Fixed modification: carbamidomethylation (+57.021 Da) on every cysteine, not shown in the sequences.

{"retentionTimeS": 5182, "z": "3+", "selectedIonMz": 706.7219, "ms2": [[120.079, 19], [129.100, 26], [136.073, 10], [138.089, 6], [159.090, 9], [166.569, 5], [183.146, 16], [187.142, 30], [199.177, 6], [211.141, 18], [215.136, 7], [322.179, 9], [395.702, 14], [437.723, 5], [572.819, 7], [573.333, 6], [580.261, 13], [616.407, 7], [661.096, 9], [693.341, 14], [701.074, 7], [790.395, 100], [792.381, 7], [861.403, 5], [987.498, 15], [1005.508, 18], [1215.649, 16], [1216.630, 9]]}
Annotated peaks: 120.079: imm F | 183.146: internal-PL-CO | 211.141: internal-PL | 322.179: y2 | 395.702: y6++ | 580.261: y4 | 693.341: y5 | 790.395: y6 | 987.498: b9-H2O | 1005.508: b9 | 1215.649: b11
Candidate peptides: {"KILFEETGSPLIPLEEFR": "tentative"}
Precursor neutral mass: 2117.144 Da

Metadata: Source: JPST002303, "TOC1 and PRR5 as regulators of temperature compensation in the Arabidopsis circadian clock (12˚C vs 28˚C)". Sample species: Arabidopsis thaliana. Protease: trypsin. Data were collected with HCD fragmentation on Orbitrap Exploris 480.